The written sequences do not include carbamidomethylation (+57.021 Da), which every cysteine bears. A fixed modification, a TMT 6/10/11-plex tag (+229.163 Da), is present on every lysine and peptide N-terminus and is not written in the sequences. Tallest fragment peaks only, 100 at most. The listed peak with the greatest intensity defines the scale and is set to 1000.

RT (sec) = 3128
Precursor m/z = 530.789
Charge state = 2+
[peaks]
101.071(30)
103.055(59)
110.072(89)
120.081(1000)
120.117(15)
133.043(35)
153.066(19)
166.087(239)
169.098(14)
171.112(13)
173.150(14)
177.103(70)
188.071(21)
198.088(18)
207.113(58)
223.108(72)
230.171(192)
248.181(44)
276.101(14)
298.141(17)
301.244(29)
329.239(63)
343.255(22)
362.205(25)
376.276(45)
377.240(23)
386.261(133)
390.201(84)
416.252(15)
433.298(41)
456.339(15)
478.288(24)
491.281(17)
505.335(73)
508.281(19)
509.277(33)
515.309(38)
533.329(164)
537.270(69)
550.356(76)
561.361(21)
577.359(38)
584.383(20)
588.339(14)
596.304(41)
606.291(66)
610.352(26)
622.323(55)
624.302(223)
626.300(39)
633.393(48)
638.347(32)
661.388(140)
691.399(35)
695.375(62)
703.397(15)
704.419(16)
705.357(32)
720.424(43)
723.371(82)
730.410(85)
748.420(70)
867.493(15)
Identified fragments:
mz,ion
101.071,Q immonium
120.081,F immonium
166.087,y1+
230.171,intact tag
301.244,a1+
329.239,b1+
386.261,b2+
505.335,a3+
533.329,b3+
633.393,a4+
661.388,b4+
720.424,a5+
730.410,b5-H2O+
748.420,b5+
Potential peptides:
#1 VGFQSFF	98%
Molecular formula: C50[13C]4H74N9[15N]O12
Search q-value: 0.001
Observed mass: 1059.563 Da

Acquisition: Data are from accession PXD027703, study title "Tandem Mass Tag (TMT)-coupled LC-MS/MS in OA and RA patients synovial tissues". The sample derives from Homo sapiens. Sample conditions: run type: fraction series; material: synovial tissue; mixed groups: rheumatoid arthritis pools and osteoarthritis pools; extract: high pH reversed-phase peptide fraction. The protease here was trypsin. Instrument used: Q Exactive. Fragmentation used: HCD.